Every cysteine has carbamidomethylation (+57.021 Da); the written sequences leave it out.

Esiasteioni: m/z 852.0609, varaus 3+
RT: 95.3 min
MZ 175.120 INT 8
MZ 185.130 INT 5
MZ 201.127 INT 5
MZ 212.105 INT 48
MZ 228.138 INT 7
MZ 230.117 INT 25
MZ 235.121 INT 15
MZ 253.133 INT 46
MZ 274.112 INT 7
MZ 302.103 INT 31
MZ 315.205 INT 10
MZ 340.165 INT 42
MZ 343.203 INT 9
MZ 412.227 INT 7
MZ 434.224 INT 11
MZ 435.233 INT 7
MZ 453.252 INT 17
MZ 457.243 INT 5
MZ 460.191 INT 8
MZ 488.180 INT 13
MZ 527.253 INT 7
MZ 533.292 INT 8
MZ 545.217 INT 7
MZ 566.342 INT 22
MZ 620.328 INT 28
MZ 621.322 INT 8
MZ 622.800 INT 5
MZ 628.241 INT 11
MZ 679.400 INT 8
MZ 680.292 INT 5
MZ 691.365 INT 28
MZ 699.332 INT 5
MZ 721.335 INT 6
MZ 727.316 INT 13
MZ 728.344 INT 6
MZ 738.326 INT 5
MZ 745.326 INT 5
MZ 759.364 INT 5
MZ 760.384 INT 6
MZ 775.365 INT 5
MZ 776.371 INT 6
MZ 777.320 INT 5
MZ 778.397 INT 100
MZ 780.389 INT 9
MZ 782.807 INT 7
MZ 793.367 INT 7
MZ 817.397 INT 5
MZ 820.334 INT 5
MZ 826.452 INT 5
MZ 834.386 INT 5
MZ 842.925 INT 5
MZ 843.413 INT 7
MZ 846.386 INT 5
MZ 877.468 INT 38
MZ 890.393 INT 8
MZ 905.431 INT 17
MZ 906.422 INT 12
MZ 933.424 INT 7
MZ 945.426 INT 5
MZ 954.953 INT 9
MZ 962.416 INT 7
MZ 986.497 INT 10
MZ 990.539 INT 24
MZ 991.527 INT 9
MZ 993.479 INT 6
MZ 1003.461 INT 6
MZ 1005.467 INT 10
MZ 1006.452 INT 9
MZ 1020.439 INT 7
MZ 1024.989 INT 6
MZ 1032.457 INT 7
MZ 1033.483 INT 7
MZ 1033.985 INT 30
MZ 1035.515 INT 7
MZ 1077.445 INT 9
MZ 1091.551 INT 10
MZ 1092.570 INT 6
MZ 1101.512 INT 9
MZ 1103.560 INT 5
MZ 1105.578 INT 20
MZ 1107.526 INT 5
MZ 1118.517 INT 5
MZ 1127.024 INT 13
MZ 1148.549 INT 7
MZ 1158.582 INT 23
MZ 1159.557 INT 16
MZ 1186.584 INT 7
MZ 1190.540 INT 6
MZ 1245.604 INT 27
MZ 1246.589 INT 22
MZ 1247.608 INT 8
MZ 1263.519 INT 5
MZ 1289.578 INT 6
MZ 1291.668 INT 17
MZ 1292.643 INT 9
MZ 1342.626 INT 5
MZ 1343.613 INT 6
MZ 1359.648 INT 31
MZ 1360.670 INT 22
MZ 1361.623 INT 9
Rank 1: N(deam)GEWGTVCDDKWDLVSASVVCR
Certainty: 98%
Bond coverage: 15 of 21
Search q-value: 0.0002
Protein match: Lysyl oxidase homolog 2 (LOXL2, Q9Y4K0)
Protein positions: 344-365
Taxon: Homo sapiens
Fragment assignments:
y7 778.397
y8 877.468
b3 302.103
y18^2 1033.985
y5 620.328
y6 691.365
y9 990.539
y10 1105.578
y15^2 905.431
y11 1291.668
b4 488.180
b7-H2O 727.316
y19^2 1127.024
b6-H2O 628.241
y3 434.224
y17^2 1005.467
y16^2 954.953
b20-H2O^2 1101.512
y4 533.292
a4 460.191
y1 175.120
b13^2 782.807
a3 274.112
y18-H2O^2 1024.989
y7-H2O 760.384
b21^2 1190.540
y13-NH3^2 759.364
b11 1263.519
precursor-NH3^3 846.386
b7 745.326
y19-NH3^2 1118.517

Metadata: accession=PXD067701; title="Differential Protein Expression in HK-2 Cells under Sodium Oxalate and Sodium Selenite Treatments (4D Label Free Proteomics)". Sample origin: Homo sapiens. Conditions of this sample: strain: HK-2; material: cells. Proteins were cut into peptides with trypsin. The spectra come from Q Exactive, and fragmentation was by HCD.